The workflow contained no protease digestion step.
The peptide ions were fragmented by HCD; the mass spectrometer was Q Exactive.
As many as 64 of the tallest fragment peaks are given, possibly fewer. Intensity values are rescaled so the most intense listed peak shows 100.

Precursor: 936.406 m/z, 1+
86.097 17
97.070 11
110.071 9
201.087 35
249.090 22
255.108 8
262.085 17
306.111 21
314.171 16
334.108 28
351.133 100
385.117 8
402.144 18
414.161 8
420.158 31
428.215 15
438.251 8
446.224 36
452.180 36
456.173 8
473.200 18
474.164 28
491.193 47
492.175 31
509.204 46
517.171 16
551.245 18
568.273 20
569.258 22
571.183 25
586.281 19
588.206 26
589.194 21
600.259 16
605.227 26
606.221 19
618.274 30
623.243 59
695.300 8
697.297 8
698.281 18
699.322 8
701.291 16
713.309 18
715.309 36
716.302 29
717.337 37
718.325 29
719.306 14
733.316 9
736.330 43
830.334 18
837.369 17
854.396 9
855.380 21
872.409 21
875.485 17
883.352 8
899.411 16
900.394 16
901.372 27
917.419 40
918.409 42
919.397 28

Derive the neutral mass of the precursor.
935.399 Da. Working: subtract the proton mass 1.00728 from the m/z, then multiply by 1.

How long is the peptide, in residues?
Peptide length = 9 residues.

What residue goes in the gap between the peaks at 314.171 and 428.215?
The spacing comes out at 114.044. That corresponds to asparagine (N), residue mass 114.043.

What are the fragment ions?
y3 351.133, y4 452.180, y5 509.204, y6 623.243, y7 736.330, b2 201.087, b3 314.171, b4 428.215, b6 586.281, b7 733.316, y5-H2O 491.193, y5-NH3 492.175, y6-H2O 605.227, y6-NH3 606.221, y7-H2O 718.325, y7-NH3 719.306, b6-H2O 568.273, b6-NH3 569.258, b7-H2O 715.309, b7-NH3 716.302, b8-NH3 830.334, p-CH4SO 872.409, p-H2O 918.409, internal-TM[Oxidation] 249.090, internal-M[Oxidation]N 262.085, internal-GTM[Oxidation] 306.111, internal-NGTM[Oxidation] 420.158, L/I immonium 86.097

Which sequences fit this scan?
{"AEINGTM[Oxidation]NA": 0.99}

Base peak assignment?
m/z 351.133 is due to y3, that is, the last 3 residues (MNA), charge 1+.

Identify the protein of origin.
Septin-6 (SEPTIN6, Q14141), residues 223 to 231.

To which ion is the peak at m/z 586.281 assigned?
m/z 586.281 is identified as b6, representing the first 6 residues (AEINGT), charge 1+.

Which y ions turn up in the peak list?
y3, y4, y5, y6 and y7.